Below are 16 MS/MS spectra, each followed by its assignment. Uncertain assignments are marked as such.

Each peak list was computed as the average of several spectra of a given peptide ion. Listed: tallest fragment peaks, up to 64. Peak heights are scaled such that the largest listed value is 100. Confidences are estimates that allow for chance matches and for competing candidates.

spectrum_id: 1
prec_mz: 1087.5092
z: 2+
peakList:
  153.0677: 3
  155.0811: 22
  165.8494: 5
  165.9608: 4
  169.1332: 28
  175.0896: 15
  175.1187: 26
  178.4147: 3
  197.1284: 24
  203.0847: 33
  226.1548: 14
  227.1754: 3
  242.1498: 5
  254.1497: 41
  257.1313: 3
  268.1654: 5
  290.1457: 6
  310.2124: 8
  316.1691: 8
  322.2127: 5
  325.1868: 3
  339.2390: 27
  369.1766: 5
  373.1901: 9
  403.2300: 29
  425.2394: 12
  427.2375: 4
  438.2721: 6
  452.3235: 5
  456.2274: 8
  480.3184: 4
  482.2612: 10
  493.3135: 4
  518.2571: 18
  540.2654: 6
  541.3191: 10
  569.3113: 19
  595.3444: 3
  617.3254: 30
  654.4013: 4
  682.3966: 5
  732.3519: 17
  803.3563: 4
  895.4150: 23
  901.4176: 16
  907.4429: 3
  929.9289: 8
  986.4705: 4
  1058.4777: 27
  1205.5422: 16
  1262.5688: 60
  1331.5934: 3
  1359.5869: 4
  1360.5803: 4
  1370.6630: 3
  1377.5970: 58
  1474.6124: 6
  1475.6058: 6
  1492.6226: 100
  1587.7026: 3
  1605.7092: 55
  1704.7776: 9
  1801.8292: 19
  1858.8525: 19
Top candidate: MAIGPVIDN[+0.9840]GFYYDVDLDR
Probability: 99%
Mods: deamidation on N9 | Bonds covered: 17 of 18 | Organism: Escherichia coli | Stretches of unproven order: M1-A2
Marked peaks:
175.12 y1
290.15 y2
403.23 y3
518.26 y4
617.33 y5
732.35 y6
895.42 y7
1058.48 y8
1205.54 y9
1262.57 y10
1377.60 y11
1492.62 y12
1605.71 y13
803.36 y13++
1704.78 y14
1801.83 y15
901.42 y15++
1858.85 y16
929.93 y16++
986.47 y17++
203.08 b2
316.17 b3
373.19 b4
569.31 b6
682.40 b7
1359.59 y11-H2O
1360.58 y11-NH3
1474.61 y12-H2O
1475.61 y12-NH3
1587.70 y13-H2O
175.09 a2
541.32 a6
654.40 a7
155.08 int GP
169.13 int PV-CO
197.13 int PV
242.15 int AIG
254.15 int GPV
268.17 int IGP
310.21 int PVI
425.24 int PVID
540.27 int PVIDN[+0.9840]

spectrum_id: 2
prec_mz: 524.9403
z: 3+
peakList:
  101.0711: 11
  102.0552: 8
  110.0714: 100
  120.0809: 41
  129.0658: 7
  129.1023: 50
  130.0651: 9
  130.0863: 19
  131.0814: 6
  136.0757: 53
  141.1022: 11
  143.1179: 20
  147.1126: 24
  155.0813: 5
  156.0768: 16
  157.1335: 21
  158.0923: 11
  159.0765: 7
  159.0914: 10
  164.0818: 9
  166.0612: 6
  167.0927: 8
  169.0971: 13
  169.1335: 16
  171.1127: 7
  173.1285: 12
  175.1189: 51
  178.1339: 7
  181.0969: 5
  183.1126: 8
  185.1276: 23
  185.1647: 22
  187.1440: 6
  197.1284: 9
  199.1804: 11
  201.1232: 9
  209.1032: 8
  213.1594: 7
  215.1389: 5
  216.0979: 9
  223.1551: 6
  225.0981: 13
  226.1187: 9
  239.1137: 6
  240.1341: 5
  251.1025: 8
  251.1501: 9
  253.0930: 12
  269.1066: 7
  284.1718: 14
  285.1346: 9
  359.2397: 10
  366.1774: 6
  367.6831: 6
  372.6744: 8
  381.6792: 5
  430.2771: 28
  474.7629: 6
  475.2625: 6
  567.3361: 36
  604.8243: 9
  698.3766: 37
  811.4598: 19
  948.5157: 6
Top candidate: LN[+0.9840]HSATHLMHAALR
Probability: 99%
Mods: deamidation on N2 | Bonds covered: 8 of 13 | Organism: Escherichia coli | Stretches of unproven order: L1-H3, S4-T6, A12-L13
Marked peaks:
175.12 y1
359.24 y3
430.28 y4
567.34 y5
284.17 y5++
698.38 y6
811.46 y7
948.52 y8
474.76 y8++
366.18 b3
381.68 b7++
158.09 y1-NH3
372.67 b7-H2O++
201.12 a2
110.07 Imm-H
475.26 y8++ isotope

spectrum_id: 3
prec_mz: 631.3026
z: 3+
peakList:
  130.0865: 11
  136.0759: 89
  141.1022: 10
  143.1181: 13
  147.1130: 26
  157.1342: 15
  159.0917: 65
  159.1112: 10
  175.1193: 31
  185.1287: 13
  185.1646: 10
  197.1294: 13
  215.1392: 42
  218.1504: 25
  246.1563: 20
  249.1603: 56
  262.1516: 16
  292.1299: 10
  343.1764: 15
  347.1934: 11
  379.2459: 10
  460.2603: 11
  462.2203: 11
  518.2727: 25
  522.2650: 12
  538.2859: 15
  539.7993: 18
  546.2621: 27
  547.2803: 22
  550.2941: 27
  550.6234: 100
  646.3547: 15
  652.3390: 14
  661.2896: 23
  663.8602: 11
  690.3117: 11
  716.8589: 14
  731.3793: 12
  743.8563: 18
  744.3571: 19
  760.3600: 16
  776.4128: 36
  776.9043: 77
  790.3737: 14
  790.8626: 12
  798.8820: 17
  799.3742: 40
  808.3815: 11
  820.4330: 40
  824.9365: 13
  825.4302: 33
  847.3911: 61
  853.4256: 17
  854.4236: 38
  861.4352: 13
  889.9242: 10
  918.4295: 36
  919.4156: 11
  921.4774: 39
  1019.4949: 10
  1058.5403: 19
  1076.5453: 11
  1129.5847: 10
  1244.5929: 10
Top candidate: LYQN[+0.9840]QDAHTGLQFEAR
Probability: 99%
Mods: deamidation on N4 | Bonds covered: 11 of 15 | Organism: Escherichia coli | Stretches of unproven order: N4-Q5, G10-Q12, F13-E14
Marked peaks:
175.12 y1
246.16 y2
522.27 y4
820.43 y7
921.48 y8
1058.54 y9
1129.58 y10
1244.59 y11
744.36 y13++
808.38 y14++
889.92 y15++
799.37 y14-H2O++
249.16 a2
136.08 Imm-Y

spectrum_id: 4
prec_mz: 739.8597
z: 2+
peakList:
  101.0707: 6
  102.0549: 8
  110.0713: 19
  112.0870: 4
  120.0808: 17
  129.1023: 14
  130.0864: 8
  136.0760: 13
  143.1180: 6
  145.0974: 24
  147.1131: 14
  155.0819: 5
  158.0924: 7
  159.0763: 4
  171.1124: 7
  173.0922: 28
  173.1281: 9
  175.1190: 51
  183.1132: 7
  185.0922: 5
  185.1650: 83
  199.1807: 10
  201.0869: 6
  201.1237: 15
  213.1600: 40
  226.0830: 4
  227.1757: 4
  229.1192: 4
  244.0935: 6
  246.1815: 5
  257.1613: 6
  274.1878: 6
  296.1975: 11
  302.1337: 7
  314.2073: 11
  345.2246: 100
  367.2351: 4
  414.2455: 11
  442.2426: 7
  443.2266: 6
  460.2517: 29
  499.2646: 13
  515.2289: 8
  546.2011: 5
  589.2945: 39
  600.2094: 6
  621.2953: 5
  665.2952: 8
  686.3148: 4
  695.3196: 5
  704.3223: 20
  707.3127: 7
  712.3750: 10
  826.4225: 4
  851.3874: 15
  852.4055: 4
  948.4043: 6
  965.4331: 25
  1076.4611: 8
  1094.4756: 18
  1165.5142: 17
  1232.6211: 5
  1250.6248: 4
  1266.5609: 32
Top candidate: LVTAENFDEN[+0.9840]AVR
Probability: 99%
Mods: deamidation on N10 | Bonds covered: 11 of 12 | Organism: Escherichia coli | Stretches of unproven order: L1-V2
Marked peaks:
175.12 y1
274.19 y2
345.22 y3
460.25 y4
589.29 y5
704.32 y6
851.39 y7
965.43 y8
1094.48 y9
1165.51 y10
1266.56 y11
213.16 b2
314.21 b3
158.09 y1-NH3
257.16 y2-NH3
442.24 y4-H2O
443.23 y4-NH3
686.31 y6-H2O
948.40 y8-NH3
1076.46 y9-H2O
296.20 b3-H2O
367.24 b4-H2O
185.17 a2
143.12 int AV-CO
145.10 int TA-CO
155.08 int TA-H2O
171.11 int AV
173.09 int TA
173.13 int VT-CO
183.11 int VT-H2O
201.09 int AE
201.12 int VT
226.08 int EN-H2O
244.09 int EN
302.13 int TAE
102.05 Imm-E
112.09 Imm-R-NH3
120.08 Imm-F

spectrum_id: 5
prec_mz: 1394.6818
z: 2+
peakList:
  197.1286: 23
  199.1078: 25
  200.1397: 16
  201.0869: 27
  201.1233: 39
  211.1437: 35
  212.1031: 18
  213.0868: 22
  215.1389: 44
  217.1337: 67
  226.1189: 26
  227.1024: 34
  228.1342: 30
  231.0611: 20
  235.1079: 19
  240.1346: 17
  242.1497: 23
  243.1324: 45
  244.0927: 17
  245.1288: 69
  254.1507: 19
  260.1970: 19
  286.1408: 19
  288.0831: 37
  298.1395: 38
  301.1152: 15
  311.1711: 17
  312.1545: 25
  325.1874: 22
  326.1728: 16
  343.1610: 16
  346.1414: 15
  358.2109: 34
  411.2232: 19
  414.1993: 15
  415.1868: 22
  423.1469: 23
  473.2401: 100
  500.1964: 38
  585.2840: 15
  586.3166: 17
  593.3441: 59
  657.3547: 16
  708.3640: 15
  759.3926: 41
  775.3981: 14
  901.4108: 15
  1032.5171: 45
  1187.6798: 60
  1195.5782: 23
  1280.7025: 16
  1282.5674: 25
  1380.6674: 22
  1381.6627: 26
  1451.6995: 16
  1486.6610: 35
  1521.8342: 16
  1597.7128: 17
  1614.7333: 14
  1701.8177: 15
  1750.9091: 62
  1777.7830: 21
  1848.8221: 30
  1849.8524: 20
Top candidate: LNADLN[+0.9840]SIFVAIESSAYGYPSEADIK
Probability: 55%
Close rivals: something unlisted - 45%
Marked peaks:
260.20 y2
759.39 y7
228.13 b2
414.20 b4
358.21 y3-NH3
1195.58 y11-H2O
1282.57 y12-H2O
1849.85 b18-NH3
200.14 a2

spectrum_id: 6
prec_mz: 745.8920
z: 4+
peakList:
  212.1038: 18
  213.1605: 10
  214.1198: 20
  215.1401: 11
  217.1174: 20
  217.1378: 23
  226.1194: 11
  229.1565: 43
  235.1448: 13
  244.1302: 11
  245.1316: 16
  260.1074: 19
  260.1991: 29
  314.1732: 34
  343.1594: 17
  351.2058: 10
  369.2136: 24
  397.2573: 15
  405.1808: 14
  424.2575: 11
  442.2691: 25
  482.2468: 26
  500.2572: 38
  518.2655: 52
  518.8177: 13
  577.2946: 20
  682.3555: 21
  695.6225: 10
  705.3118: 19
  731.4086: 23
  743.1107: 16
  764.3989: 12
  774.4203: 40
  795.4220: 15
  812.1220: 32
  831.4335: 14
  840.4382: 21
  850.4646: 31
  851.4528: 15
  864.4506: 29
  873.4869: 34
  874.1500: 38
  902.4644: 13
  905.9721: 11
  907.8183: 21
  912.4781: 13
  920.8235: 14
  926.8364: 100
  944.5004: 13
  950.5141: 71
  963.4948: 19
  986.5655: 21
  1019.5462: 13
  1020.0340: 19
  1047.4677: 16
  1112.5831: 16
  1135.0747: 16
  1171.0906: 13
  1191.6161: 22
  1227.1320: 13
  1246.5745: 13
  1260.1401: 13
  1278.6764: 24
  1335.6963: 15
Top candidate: MAGTADIEIRVPHFGYADRIQEIHIK
Probability: 99%
Mods: none | Bonds covered: 13 of 25 | Organism: Escherichia coli | Stretches of unproven order: I9-V11, P12-H13, F14-D18, R19-I23, I25-K26
Marked peaks:
260.20 y2
397.26 y3
518.82 y8++
795.42 y13++
912.48 y15++
731.41 y18+++
774.42 y19+++
812.12 y20+++
850.46 y21+++
874.15 y22+++
926.84 y24+++
950.51 y25+++
260.11 b3
907.82 b24+++
1227.13 b22-H2O++

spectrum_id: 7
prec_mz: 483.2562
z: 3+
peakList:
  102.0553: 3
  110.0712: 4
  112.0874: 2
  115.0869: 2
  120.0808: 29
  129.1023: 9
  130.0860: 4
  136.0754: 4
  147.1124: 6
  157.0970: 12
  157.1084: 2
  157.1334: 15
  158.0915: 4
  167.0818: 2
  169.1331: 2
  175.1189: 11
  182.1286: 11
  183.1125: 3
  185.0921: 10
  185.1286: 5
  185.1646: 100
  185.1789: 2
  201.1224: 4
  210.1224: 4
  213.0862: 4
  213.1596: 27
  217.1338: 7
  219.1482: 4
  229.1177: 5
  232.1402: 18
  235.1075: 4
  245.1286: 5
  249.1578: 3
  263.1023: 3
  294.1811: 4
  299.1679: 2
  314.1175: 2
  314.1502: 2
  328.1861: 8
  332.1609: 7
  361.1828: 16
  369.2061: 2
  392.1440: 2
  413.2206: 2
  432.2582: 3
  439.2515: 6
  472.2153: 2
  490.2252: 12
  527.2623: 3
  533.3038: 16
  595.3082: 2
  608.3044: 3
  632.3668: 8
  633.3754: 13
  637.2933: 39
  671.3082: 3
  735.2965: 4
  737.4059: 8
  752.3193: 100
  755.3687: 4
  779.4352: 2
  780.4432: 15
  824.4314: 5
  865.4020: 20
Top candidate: LVDRVLDFEEGR
Probability: 99%
Mods: none | Bonds covered: 9 of 11 | Organism: Escherichia coli | Stretches of unproven order: L1-V2, R4-V5
Marked peaks:
175.12 y1
232.14 y2
361.18 y3
490.23 y4
637.29 y5
752.32 y6
865.40 y7
213.16 b2
328.19 b3
157.11 y1-H2O
158.09 y1-NH3
472.22 y4-H2O
735.30 y6-NH3
185.16 a2
201.12 int LD-CO
229.12 int LD
235.11 int DF-CO
263.10 int DF
392.14 int DFE
102.06 Imm-E
112.09 Imm-R-NH3
120.08 Imm-F

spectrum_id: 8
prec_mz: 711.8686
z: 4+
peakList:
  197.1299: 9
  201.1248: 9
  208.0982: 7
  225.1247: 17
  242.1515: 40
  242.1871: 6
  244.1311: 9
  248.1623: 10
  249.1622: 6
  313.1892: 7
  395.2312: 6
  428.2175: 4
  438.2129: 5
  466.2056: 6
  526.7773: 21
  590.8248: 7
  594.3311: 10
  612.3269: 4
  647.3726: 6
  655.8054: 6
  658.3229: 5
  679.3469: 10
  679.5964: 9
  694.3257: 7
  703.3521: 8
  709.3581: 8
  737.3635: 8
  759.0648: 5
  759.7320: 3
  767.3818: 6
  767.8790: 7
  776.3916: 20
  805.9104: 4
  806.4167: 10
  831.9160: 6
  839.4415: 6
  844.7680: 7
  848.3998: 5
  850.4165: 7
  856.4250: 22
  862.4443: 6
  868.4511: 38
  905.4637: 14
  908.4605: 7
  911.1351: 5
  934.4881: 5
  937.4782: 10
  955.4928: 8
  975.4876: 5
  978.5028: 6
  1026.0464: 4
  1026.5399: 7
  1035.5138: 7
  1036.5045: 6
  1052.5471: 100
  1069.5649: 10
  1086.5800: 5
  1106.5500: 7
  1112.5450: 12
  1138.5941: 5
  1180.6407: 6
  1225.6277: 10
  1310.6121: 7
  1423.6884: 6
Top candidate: LQADAAHSALKQSDDLKPVFDQAFTK
Probability: 99%
Mods: none | Bonds covered: 18 of 25 | Organism: Escherichia coli | Stretches of unproven order: A9-L10, K11-Q12, S13-D15, Q22-A23, T25-K26
Marked peaks:
248.16 y2
395.23 y3
594.33 y5
709.36 y6
856.43 y7
955.49 y8
1052.55 y9
526.78 y9++
1180.64 y10
590.82 y10++
647.37 y11++
805.91 y14++
1026.05 y18++
1069.56 y19++
759.06 y20+++
806.42 y22+++
844.77 y23+++
868.45 y24+++
911.14 y25+++
242.15 b2
313.19 b3
428.22 b4
978.50 b10
1225.63 b23++
937.48 y8-H2O
1035.51 y9-NH3
225.12 b2-NH3
848.40 b9-NH3
197.13 int PV
242.19 int LK
658.32 int PVFDQA
1026.54 y18++ isotope
1036.50 y9-NH3 isotope

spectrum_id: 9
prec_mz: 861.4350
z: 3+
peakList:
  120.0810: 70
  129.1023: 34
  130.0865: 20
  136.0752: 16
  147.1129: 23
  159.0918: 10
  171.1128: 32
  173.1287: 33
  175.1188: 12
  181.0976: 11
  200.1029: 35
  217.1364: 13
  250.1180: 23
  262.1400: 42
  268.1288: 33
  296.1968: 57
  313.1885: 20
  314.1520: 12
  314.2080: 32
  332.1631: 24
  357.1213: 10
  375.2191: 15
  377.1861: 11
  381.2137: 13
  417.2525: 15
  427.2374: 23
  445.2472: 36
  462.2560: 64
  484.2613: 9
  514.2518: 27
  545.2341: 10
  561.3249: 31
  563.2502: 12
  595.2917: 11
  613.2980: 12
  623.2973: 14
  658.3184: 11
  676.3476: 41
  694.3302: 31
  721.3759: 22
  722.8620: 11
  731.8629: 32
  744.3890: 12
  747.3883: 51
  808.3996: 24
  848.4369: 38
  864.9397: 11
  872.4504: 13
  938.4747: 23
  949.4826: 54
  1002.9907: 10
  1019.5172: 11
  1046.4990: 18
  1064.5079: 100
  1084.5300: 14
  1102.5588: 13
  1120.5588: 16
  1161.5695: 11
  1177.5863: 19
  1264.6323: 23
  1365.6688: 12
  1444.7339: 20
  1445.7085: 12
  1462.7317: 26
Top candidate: LSLMLGEAGFTPTSIDTTADVSLDK
Probability: 99%
Mods: none | Bonds covered: 19 of 24 | Organism: Escherichia coli | Stretches of unproven order: L1-L3, L5-E7, A8-G9
Marked peaks:
147.11 y1
262.14 y2
375.22 y3
462.26 y4
561.32 y5
676.35 y6
747.39 y7
848.44 y8
949.48 y9
1064.51 y10
1177.59 y11
1264.63 y12
1365.67 y13
1462.73 y14
731.86 y14++
314.21 b3
445.25 b4
744.39 b7
872.45 b9
1019.52 b10
1120.56 b11
129.10 y1-H2O
130.09 y1-NH3
1046.50 y10-H2O
1444.73 y14-H2O
1445.71 y14-NH3
722.86 y14-H2O++
296.20 b3-H2O
427.24 b4-H2O
1102.56 b11-H2O
173.13 a2
417.25 a4
171.11 int LG
314.15 int SLM-H2O
332.16 int SLM
377.19 int AGFT
514.25 int PTSID
120.08 Imm-F

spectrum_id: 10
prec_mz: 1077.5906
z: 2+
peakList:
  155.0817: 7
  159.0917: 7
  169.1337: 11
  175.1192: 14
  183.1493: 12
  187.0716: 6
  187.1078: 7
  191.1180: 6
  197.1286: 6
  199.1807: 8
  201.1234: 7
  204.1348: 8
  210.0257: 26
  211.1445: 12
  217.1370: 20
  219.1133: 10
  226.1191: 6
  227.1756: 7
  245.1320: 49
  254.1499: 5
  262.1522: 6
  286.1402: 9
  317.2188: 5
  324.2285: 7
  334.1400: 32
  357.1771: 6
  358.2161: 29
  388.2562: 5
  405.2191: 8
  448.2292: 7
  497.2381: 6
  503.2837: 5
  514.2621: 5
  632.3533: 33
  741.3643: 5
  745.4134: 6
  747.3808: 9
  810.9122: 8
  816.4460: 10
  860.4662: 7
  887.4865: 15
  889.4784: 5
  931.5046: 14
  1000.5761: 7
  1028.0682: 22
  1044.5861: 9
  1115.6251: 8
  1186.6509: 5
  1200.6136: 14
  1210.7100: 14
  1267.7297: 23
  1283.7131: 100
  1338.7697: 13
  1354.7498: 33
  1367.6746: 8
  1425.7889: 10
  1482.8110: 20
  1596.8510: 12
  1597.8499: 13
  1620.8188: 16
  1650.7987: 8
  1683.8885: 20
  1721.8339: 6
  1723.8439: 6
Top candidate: LMIISNGAAPAALALDALWSR
Probability: 99%
Mods: none | Bonds covered: 18 of 20 | Organism: Escherichia coli | Stretches of unproven order: L1-M2, A17-L18
Marked peaks:
175.12 y1
262.15 y2
448.23 y3
632.35 y5
747.38 y6
860.47 y7
931.50 y8
1044.59 y9
1115.63 y10
1186.65 y11
1283.71 y12
1354.75 y13
1425.79 y14
1482.81 y15
1596.85 y16
1683.89 y17
245.13 b2
358.22 b3
217.14 a2
187.07 int DA
199.18 int II-CO
201.12 int IS
227.18 int II
159.09 Imm-W
1597.85 y16 isotope

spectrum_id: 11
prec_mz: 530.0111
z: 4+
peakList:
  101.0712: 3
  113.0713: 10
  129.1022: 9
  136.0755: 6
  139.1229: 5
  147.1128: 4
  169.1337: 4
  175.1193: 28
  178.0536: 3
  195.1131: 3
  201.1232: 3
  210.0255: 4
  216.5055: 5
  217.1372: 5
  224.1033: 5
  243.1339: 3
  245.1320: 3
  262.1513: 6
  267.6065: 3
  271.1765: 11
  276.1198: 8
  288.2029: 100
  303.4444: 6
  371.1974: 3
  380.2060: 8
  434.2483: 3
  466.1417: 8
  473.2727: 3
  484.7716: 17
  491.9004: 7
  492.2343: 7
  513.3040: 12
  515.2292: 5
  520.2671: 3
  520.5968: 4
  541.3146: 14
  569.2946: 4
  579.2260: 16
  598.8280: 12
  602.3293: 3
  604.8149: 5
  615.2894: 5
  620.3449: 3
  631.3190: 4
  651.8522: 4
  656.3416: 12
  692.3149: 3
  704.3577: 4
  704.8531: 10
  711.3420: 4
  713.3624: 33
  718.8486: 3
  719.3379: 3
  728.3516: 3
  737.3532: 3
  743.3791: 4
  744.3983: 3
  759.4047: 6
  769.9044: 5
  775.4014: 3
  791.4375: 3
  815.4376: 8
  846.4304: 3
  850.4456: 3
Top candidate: M[+15.9949]GM[+15.9949]NIINDDITGRVHKDR
Probability: 99%
Mods: oxidation on M1 and oxidation on M3 | Bonds covered: 9 of 17 | Organism: Escherichia coli | Stretches of unproven order: M1-N4, G12-D17
Marked peaks:
175.12 y1
434.25 y7++
484.77 y8++
541.31 y9++
598.83 y10++
656.34 y11++
713.36 y12++
769.90 y13++
466.14 b4
579.23 b5
692.31 b6
704.36 y12-H2O++
704.85 y12-NH3++
515.23 b5-CH4SO

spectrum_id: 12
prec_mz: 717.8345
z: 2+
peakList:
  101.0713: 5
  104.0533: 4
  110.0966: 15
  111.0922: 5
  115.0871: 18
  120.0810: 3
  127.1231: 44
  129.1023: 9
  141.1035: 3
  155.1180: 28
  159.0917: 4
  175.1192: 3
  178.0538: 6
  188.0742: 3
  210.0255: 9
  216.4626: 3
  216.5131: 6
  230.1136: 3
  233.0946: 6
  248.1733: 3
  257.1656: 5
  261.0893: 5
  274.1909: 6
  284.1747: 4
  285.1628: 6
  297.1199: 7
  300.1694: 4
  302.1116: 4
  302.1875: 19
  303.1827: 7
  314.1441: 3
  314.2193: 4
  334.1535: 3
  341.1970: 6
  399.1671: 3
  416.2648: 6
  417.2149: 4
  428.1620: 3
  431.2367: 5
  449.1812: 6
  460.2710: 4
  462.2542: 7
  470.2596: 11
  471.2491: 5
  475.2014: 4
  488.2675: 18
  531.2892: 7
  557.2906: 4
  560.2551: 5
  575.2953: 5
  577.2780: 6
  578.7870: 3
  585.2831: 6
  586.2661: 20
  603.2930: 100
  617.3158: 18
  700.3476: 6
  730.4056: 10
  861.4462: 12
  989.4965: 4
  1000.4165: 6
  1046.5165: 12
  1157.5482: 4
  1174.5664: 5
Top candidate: MEQGQMIWQQR
Probability: 99%
Mods: none | Bonds covered: 9 of 10 | Organism: Escherichia coli | Stretches of unproven order: M1-E2
Marked peaks:
175.12 y1
303.18 y2
431.24 y3
617.32 y4
730.41 y5
861.45 y6
989.50 y7
1046.52 y8
1174.57 y9
261.09 b2
285.16 y2-H2O
1157.55 y9-NH3
428.16 b4-H2O
233.09 a2
101.07 Imm-Q
104.05 Imm-M
159.09 Imm-W

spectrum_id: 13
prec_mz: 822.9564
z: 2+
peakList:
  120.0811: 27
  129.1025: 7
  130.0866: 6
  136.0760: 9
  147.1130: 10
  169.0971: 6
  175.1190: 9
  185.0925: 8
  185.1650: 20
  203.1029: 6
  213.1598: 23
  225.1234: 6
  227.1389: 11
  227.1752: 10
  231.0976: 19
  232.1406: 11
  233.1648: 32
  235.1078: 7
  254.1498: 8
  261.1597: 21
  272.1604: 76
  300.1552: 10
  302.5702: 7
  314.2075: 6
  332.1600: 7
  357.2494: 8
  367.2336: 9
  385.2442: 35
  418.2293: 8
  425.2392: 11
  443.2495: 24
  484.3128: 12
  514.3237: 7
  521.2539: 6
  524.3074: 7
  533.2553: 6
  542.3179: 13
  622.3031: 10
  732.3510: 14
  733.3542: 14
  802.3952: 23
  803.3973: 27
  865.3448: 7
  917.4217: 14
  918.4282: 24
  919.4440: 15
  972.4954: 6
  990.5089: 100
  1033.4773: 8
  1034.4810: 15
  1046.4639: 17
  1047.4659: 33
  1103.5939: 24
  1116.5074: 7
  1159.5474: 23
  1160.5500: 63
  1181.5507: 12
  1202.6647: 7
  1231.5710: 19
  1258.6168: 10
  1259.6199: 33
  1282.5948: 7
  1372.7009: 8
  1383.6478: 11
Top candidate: LVTEVIPSAITSEGTK
Probability: 99%
Mods: none | Bonds covered: 8 of 15 | Stretches of unproven order: L1-V2, P7-I10, S12-T15
Marked peaks:
147.11 y1
521.25 y5
622.30 y6
990.51 y10
1103.59 y11
1202.66 y12
213.16 b2
314.21 b3
443.25 b4
542.32 b5
129.10 y1-H2O
130.09 y1-NH3
972.50 y10-H2O
425.24 b4-H2O
524.31 b5-H2O
185.17 a2
514.32 a5
254.15 int SAI-H2O
272.16 int SAI

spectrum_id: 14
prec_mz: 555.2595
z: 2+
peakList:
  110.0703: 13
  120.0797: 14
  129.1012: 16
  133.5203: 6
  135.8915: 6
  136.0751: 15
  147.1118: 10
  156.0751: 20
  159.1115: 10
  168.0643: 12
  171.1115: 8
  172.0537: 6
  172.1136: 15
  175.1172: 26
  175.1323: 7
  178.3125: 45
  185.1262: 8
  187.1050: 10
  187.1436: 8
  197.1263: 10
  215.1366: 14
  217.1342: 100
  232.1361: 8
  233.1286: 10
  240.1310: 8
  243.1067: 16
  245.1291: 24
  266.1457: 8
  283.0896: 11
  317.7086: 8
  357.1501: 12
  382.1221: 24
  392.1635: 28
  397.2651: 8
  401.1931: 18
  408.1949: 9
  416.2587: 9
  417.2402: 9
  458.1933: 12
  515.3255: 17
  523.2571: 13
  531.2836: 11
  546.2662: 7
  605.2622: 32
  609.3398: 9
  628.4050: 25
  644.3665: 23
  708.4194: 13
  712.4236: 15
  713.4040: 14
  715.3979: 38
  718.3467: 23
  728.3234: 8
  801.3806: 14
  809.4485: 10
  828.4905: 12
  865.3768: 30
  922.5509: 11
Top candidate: MIM[+15.9949]LFTNSH
Probability: 99%
Mods: oxidation on M3 | Bonds covered: 7 of 8 | Organism: Escherichia coli | Stretches of unproven order: M1-I2
Marked peaks:
156.08 y1
243.11 y2
357.15 y3
458.19 y4
605.26 y5
718.35 y6
865.38 y7
245.13 b2
392.16 b3
801.38 y7-CH4SO
217.13 a2
523.26 precursor-CH4SO++
408.19 int M[+15.9949]LF
110.07 Imm-H
120.08 Imm-F

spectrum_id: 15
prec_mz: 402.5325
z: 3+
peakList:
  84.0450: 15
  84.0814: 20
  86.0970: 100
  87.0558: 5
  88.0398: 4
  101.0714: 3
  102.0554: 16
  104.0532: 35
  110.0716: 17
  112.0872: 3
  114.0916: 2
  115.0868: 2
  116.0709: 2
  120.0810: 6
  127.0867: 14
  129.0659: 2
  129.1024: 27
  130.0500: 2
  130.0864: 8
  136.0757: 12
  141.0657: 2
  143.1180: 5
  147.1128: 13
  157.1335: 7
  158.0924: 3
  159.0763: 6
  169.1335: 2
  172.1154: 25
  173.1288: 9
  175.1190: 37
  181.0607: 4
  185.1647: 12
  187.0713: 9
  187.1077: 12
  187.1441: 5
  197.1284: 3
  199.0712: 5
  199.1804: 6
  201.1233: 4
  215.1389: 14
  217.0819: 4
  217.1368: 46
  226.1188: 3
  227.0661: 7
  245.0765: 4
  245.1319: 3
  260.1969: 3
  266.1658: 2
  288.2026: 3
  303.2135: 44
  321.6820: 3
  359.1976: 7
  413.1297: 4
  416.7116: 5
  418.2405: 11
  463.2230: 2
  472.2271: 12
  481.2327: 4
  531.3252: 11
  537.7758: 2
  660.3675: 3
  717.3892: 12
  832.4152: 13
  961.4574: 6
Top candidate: MIEDGELDKR
Probability: 99%
Mods: none | Bonds covered: 9 of 9 | Organism: Escherichia coli | Stretches of unproven order: none
Marked peaks:
175.12 y1
303.21 y2
418.24 y3
531.33 y4
266.17 y4++
660.37 y5
717.39 y6
359.20 y6++
832.42 y7
416.71 y7++
961.46 y8
481.23 y8++
537.78 y9++
245.13 b2
158.09 y1-NH3
321.68 y5-H2O++
472.23 y8-H2O++
217.14 a2
159.08 int GE-CO
187.07 int GE
217.08 int ED-CO
227.07 int ED-H2O
245.08 int ED
84.05 Imm-E-H2O
84.08 Imm-K-NH3
86.10 Imm-L/I
88.04 Imm-D
102.06 Imm-E
104.05 Imm-M
112.09 Imm-R-NH3

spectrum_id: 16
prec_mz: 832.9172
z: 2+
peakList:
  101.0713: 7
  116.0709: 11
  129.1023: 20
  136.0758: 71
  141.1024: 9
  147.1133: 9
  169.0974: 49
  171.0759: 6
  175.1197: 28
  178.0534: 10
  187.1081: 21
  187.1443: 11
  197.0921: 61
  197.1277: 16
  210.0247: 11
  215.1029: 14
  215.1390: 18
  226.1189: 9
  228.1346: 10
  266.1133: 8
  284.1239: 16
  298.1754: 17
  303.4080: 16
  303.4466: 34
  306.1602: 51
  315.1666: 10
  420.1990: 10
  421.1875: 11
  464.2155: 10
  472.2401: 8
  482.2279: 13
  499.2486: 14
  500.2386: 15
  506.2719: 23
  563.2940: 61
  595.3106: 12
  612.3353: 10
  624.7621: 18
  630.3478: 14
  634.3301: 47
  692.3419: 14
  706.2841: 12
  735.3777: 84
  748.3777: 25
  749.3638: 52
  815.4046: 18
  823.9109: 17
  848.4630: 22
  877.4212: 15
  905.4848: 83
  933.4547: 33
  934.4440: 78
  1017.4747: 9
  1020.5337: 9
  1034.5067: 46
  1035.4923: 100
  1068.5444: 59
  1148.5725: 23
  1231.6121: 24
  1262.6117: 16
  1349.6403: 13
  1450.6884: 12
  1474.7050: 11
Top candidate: LTTSNLTGQGGTIN[+0.9840]MR
Probability: 99%
Mods: deamidation on N14 | Bonds covered: 12 of 15 | Stretches of unproven order: L1-T2, G11-I13
Marked peaks:
175.12 y1
306.16 y2
421.19 y3
692.34 y6
749.36 y7
877.42 y8
934.44 y9
1035.49 y10
1148.57 y11
1262.61 y12
1349.64 y13
1450.69 y14
215.14 b2
630.35 b6
1017.47 y10-H2O
197.13 b2-H2O
298.18 b3-H2O
499.25 b5-H2O
500.24 b5-NH3
612.34 b6-H2O
187.14 a2
823.91 precursor-H2O++
315.17 int SNL
101.07 Imm-Q

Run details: Organism(s): Escherichia coli. Fragmentation mode: HCD.